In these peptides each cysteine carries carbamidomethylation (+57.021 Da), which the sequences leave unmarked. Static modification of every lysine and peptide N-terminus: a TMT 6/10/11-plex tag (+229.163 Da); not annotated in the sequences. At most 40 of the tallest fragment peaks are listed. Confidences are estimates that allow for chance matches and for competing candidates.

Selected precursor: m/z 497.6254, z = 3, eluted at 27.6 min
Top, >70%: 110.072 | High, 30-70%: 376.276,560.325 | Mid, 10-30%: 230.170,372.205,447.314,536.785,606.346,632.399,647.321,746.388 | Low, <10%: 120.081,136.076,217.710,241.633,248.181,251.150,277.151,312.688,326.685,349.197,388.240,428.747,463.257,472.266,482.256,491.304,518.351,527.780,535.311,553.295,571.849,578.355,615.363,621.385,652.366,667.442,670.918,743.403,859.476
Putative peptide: NTSDVINAAK (99%)
Mods: only the fixed ones | Elemental formula: C58[13C]8H113N15[15N]2O21 | Calculated monoisotopic mass: 1489.8506 Da | Share of listed intensity explained: 28% | Bond coverage: 6 of 9 | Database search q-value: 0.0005 | Protein match: Catenin alpha-2 (Ctnna2, A0ABK0LFY4) | Protein positions: 750-759 | Stretches of unproven order: N1-D4
Peak identities: 230.170 whole tag, 376.276 y1+, 447.314 y2+, 518.351 y3+, 615.363 y4-NH3+, 632.399 y4+, 647.321 b4+, 746.388 b5+, 859.476 b6+

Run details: The sample analysed here came from Rattus norvegicus. Sample details: material: adenohypophysis; multiplexed conditions: negative control and GnRH (gonadorelin) treated. Proteolysis: trypsin. Fragment spectra were generated by HCD and measured on Q Exactive HF.